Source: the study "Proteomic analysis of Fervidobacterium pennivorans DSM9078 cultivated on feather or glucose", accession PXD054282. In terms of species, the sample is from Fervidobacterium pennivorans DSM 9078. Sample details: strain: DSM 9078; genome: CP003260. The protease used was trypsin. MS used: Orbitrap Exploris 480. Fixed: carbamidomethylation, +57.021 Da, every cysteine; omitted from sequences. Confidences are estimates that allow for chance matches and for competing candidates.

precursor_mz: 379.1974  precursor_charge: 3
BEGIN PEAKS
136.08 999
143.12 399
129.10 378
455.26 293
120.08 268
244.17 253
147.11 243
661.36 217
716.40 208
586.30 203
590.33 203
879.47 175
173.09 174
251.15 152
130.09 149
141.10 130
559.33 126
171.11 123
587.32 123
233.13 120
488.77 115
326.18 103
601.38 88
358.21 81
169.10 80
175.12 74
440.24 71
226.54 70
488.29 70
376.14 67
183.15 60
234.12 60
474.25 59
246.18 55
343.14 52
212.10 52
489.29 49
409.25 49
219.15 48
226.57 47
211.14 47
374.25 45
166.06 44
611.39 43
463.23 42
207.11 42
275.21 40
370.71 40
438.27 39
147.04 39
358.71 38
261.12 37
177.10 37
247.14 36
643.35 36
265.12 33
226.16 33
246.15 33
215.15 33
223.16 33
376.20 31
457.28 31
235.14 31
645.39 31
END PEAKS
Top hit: LHPDYTYVK, probability 0.85
Modifications: none
Calculated mass: 1134.5710 Da
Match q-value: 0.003
Species: Fervidobacterium pennivorans
Neutral mass: 1134.570 Da
What each peak is:
* 136.08 = imm Y
* 129.10 = y1-H2O
* 147.11 = y1
* 251.15 = b2
* 130.09 = y1-NH3
* 246.18 = y2
* 409.25 = y3
* 463.23 = b4
* 223.16 = a2